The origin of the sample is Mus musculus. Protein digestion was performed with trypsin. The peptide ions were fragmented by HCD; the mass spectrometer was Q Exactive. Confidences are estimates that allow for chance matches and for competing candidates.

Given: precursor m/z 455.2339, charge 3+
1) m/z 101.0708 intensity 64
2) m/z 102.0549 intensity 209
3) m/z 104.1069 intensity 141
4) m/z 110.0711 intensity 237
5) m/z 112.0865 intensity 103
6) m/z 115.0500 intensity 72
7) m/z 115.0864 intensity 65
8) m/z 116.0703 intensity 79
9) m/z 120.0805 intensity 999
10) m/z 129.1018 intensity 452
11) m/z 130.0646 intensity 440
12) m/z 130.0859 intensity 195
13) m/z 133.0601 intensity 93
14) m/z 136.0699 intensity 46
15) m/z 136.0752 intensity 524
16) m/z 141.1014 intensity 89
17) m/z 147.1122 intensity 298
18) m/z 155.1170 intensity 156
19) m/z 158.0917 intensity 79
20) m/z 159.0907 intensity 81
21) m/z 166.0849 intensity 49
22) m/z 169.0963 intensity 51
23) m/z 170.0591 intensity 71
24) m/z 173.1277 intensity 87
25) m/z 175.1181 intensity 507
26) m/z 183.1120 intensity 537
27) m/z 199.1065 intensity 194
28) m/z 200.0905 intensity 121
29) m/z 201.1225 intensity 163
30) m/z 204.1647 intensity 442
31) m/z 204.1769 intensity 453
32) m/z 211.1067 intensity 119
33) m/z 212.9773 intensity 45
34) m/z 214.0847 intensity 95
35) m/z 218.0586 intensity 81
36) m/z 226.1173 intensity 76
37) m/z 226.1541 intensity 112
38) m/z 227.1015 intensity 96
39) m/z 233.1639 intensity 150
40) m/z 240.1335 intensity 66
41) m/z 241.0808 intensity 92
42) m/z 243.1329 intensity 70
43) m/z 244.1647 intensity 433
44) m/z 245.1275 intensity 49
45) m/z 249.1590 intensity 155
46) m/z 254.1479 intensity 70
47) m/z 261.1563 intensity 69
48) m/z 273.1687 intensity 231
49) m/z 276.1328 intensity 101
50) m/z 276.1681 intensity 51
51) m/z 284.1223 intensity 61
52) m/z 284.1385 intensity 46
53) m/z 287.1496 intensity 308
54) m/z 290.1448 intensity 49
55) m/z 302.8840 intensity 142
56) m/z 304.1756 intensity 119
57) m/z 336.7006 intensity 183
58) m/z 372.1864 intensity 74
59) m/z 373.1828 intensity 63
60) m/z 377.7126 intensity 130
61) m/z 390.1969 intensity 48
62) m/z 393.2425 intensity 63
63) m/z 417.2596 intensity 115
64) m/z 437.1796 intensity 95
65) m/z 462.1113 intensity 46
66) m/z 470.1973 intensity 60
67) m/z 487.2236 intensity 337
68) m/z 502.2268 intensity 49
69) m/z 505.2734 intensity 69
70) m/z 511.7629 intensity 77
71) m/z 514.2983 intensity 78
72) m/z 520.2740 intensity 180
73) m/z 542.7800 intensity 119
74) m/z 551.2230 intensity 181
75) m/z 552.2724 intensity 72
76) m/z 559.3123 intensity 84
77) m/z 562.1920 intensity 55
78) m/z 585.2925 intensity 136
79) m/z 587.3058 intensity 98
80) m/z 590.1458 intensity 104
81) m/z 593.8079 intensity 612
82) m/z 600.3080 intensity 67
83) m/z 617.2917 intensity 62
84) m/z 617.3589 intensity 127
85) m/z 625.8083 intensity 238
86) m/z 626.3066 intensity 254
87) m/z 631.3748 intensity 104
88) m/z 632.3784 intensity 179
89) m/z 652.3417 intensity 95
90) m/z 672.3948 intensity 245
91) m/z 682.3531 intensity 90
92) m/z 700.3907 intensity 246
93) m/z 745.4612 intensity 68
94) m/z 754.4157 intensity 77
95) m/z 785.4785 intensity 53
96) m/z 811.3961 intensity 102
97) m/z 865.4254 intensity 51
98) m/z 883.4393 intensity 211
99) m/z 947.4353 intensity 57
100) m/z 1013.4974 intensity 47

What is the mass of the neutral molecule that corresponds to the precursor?
Neutral mass = 3 × (m/z − 1.00728) = 1362.680 Da.

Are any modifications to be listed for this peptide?
Yes; oxidation on M8.

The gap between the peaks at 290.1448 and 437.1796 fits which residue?
Observed 147.0348, residue mass 147.0354, matched to methionine (M) with oxidation.

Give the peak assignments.
  120.0805 imm. F
  593.8079 y9-64^2
  175.1181 y1
  487.2236 y4-64
  626.3066 y9^2 M+1
  700.3907 b5
  672.3948 a5
  625.8083 y9^2
  883.4393 y7-64
  551.2230 y4
  520.2740 y8-64^2
  233.1639 a2
  417.2596 b3
  112.0865 imm. R-17
  437.1796 y3
  682.3531 precursor^2
  159.0907 imm. W
  158.0917 y1-17
  552.2724 y8^2
  261.1563 b2
  600.3080 y5-64
  373.1828 y3-64
  617.2917 y9-17^2
  947.4353 y7
  290.1448 y2

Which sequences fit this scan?
LFRPWLNM[Oxidation]DR
Confidence: 99%